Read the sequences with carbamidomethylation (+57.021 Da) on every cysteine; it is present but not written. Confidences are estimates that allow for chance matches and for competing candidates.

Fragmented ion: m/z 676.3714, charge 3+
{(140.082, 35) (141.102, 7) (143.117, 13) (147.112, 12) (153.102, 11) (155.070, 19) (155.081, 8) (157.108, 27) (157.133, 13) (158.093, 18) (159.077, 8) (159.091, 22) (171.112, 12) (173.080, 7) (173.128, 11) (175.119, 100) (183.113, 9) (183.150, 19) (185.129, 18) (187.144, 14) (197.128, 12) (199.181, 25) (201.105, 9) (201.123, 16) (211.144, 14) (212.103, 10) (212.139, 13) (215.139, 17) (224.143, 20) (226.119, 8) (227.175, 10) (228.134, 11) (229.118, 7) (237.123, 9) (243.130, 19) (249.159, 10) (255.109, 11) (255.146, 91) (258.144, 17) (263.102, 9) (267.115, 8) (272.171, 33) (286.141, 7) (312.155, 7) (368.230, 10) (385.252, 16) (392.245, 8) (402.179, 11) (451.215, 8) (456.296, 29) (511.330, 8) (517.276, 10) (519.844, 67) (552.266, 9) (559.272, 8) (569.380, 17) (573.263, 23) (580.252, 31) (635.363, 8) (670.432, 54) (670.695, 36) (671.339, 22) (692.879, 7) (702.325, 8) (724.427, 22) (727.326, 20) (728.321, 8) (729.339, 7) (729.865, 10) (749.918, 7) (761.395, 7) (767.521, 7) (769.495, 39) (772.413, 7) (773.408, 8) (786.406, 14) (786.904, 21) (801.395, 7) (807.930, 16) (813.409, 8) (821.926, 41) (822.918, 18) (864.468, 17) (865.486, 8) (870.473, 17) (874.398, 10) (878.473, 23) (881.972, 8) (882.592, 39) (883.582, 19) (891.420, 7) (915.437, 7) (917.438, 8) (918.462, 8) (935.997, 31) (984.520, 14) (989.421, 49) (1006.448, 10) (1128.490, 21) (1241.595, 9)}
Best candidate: RMYEFFDRLVTLALPR
Confidence: confident, 99%
Lower-ranked matches: nothing close
Calculated mass: 2026.0822 Da
Bonds covered: 15 of 15
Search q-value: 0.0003
Protein: Large ribosomal subunit protein uL5 (rplE, A0A0K2G9J7)
Protein positions: 131-146
Taxon: Nitrospira moscoviensis
Explained peaks: 157.108 y1-H2O+, 157.133 int. LA-CO, 158.093 y1-NH3+, 173.128 int. VT-CO, 175.119 y1+, 183.113 int. VT-H2O, 183.150 int. LP-CO, 185.129 int. LA, 187.144 int. TL-CO, 197.128 int. TL-H2O, 201.123 int. VT, 211.144 int. LP, 215.139 int. TL, 255.146 y2-NH3+, 263.102 int. FD, 272.171 y2+, 368.230 y3-NH3+, 385.252 y3+, 451.215 b3+, 456.296 y4+, 511.330 y9-NH3++, 519.844 y9++, 569.380 y5+, 573.263 b8++, 580.252 b4+, 670.432 y6+, 670.695 precursor-NH3+++, 724.427 y12++, 727.326 b5+, 729.865 b11++, 769.495 y7+, 786.406 b12++, 786.904 b12++ 13C, 813.409 b13-NH3++, 821.926 b13++, 870.473 y14++, 874.398 b6+, 878.473 b14++, 882.592 y8+, 918.462 b15-NH3++, 935.997 y15++, 989.421 b7+, 1128.490 b8-NH3+, 1241.595 b9-NH3+

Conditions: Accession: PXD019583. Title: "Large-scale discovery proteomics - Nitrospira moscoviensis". Sample source (organism): Nitrospira moscoviensis. Digest: trypsin. MS instrument: Q Exactive.